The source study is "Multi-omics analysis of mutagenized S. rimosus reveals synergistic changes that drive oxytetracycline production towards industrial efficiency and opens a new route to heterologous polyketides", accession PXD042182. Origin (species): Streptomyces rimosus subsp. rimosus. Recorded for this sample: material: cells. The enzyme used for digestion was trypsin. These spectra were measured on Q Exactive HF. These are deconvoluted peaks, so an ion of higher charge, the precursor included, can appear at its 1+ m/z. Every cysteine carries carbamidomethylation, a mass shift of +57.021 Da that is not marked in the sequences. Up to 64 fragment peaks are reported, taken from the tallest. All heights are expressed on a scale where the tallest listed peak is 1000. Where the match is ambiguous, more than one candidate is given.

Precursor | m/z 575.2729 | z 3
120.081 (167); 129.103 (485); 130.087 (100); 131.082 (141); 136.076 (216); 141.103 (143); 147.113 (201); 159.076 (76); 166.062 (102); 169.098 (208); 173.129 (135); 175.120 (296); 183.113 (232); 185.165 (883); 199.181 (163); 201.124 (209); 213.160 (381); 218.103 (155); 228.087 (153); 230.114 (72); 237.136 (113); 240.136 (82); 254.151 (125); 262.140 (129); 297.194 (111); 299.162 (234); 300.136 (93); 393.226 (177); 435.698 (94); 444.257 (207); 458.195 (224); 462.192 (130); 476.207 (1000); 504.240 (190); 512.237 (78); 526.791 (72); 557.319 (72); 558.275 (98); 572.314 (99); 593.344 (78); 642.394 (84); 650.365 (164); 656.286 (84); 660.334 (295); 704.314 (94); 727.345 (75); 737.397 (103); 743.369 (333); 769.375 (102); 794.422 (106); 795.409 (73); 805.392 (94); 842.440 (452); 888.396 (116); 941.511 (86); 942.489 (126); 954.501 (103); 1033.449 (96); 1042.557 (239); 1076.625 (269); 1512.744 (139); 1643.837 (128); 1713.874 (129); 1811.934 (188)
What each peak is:
175.12 y1
393.23 y3
593.34 y5
650.37 y6
737.40 y7
794.42 y8
120.08 imm F
Plausible peptides: {"SEEHGFAATGSGSLFAR": "90%"}
Mods: none | Precursor error: +0.4 ppm | Species: Streptomyces rimosus | Order taken from the database: S1-T9, S13-L14, F15-A16